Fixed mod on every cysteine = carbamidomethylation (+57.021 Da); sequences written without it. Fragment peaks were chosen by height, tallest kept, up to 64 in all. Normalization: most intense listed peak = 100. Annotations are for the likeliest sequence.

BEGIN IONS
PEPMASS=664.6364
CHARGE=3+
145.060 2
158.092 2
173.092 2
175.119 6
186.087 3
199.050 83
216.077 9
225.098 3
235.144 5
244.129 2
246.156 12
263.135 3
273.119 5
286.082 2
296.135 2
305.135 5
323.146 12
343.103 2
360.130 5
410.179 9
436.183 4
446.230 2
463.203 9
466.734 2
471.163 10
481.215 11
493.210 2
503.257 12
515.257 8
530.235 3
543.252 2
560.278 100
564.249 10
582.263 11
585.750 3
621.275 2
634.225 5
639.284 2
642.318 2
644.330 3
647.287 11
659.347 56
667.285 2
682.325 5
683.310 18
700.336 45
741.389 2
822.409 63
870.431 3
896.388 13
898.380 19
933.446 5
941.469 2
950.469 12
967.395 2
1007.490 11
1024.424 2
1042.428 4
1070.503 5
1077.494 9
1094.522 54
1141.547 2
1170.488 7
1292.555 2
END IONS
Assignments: y1 = 175.119, y5 = 659.347, y6 = 822.409, y7 = 950.469, b11 = 1170.488, b11(2+) = 585.750, b12(2+) = 667.285, y1-NH3 = 158.092, y5-NH3 = 642.318, y7-NH3 = 933.446, y7-H2O(2+) = 466.734, y8-NH3 = 1070.503, b10-H2O = 1024.424
Top candidate: ASQ(deam)GWGM(ox)GIHQYQLNER
Confidence: long shot
Measured neutral mass: 1990.887 Da

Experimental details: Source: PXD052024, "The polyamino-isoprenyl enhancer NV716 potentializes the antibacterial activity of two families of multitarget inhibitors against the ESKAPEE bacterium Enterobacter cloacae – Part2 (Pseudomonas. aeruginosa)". Biological source: Pseudomonas aeruginosa BWHPSA046. Recorded for this sample: strain: PAO1; material: total cell lysate; extract: streptavidin enrichment of desthiobiotin-clicked proteins. Proteolysis was carried out with trypsin. Spectrometer: Q Exactive Plus. Where isotope peaks gave a fragment's charge, it was converted to its singly charged m/z.